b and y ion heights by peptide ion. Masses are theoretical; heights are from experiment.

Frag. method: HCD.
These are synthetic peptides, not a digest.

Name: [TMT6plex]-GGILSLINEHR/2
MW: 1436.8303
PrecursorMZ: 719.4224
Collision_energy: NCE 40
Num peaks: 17
175.119 100 y1
287.192 53 b1
312.178 76 y2
344.213 27 b2
441.220 8 y3
457.297 64 b3
555.263 13 y4
570.381 30 b4
657.413 62 b5
770.497 30 b6
868.464 13 y7
883.581 13 b7
981.548 14 y8
997.624 17 b8
1126.667 12 b9
1151.653 10 y10
1263.726 20 b10

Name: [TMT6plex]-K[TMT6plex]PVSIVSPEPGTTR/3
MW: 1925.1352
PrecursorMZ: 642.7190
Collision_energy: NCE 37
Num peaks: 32
175.119 21 y1
266.148 7 y5^2
276.167 4 y2
294.218 27 b1^2
342.744 6 b2^2
377.214 1 y3
392.278 24 b3^2
422.712 1 y8^2
434.236 3 y4
435.794 94 b4^2
472.246 2 y9^2
492.336 65 b5^2
531.289 100 y5
541.871 45 b6^2
585.387 39 b7^2
587.428 34 b1
633.913 1 b8^2
660.331 7 y6
698.434 16 b9^2
757.384 41 y7
783.549 4 b3
844.416 40 y8
870.581 11 b4
876.519 2 b13^2
943.484 24 y9
983.665 9 b5
1056.568 6 y10
1082.734 5 b6
1143.600 11 y11
1169.766 4 b7
1242.669 3 y12
1339.722 20 y13

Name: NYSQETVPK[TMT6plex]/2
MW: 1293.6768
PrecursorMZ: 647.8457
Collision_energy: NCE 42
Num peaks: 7
278.114 13 b2
365.146 2 b3
376.276 18 y1
473.328 100 y2
572.397 6 y3
673.445 5 y4
802.487 3 y5

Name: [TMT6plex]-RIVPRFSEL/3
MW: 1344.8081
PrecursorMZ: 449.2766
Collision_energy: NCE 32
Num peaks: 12
132.102 100 y1
193.639 84 b1^2
250.181 14 b2^2
299.716 27 b3^2
386.271 9 b1
426.292 18 b5^2
543.343 9 b7^2
598.424 7 b3
607.864 55 b8^2
748.399 84 y6
847.467 32 y7
960.551 23 y8

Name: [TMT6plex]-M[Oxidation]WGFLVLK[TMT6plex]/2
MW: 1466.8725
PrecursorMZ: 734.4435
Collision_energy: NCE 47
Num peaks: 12
376.276 100 y1
377.206 22 b1
489.360 65 y2
563.285 2 b2
588.428 26 y3
620.306 3 b3
701.512 11 y4
767.375 4 b4
848.581 4 y5
880.459 1 b5
905.602 9 y6
1091.682 3 y7

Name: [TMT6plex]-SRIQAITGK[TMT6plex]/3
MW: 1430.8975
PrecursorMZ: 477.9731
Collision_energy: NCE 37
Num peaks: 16
237.155 11 b2^2
293.697 5 b3^2
357.727 12 b4^2
376.276 45 y1
393.245 14 b5^2
433.297 61 y2
449.787 8 b6^2
473.303 8 b2
480.308 4 y7^2
500.311 6 b7^2
534.345 100 y3
586.387 12 b3
647.429 24 y4
718.466 12 y5
785.483 9 b5
898.567 6 b6

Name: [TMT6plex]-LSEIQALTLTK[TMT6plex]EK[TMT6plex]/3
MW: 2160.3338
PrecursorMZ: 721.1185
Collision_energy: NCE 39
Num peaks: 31
343.254 78 b1
376.276 81 y1
430.286 32 b2
431.792 18 y3^2
482.316 31 y4^2
505.318 44 y2
538.858 23 y5^2
559.329 100 b3
589.381 28 y6^2
645.924 18 y7^2
672.413 53 b4
681.442 21 y8^2
745.471 20 y9^2
800.472 44 b5
802.013 13 y10^2
829.019 7 b11^2
862.576 16 y3
866.535 6 y11^2
871.509 42 b6
893.540 12 b12^2
910.051 25 y12^2
963.624 31 y4
984.593 18 b7
1076.708 16 y5
1085.640 8 b8
1177.756 22 y6
1198.724 2 b9
1290.840 8 y7
1299.772 1 b10
1361.877 6 y8
1489.935 2 y9

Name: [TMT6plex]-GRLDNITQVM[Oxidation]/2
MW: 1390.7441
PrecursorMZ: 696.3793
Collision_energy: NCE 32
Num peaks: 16
166.053 21 y1
265.122 16 y2
393.180 2 y3
393.227 8 b5^2
443.293 2 b2
449.769 6 b6^2
494.228 2 y4
500.293 18 b7^2
564.322 100 b8^2
613.856 47 b9^2
671.404 20 b4
785.447 7 b5
898.531 7 b6
999.578 12 b7
1127.637 22 b8
1226.705 5 b9

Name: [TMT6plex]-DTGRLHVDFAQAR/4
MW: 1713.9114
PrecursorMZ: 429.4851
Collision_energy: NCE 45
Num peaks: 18
175.119 50 y1
246.156 25 y2
303.842 4 b6^3
330.187 100 b4^2
345.197 33 b1
374.215 29 y3
375.207 11 b8^3
386.729 15 b5^2
445.252 30 y4
446.245 12 b2
455.259 58 b6^2
503.266 9 b3
504.793 4 b7^2
562.307 25 b8^2
592.320 13 y5
659.367 1 b4
707.347 7 y6
772.451 3 b5

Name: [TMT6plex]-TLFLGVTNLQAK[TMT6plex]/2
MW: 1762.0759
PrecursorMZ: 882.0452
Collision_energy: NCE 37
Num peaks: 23
331.218 64 b1
376.276 54 y1
444.302 80 b2
447.313 54 y2
530.322 1 y8^2
575.371 39 y3
591.370 100 b3
688.456 21 y4
704.454 52 b4
761.476 61 b5
802.498 23 y5
860.544 39 b6
903.546 47 y6
961.592 18 b7
1002.615 11 y7
1059.636 56 y8
1075.635 23 b8
1172.720 27 y9
1188.719 17 b9
1316.778 12 b10
1319.788 21 y10
1387.815 6 b11
1432.873 10 y11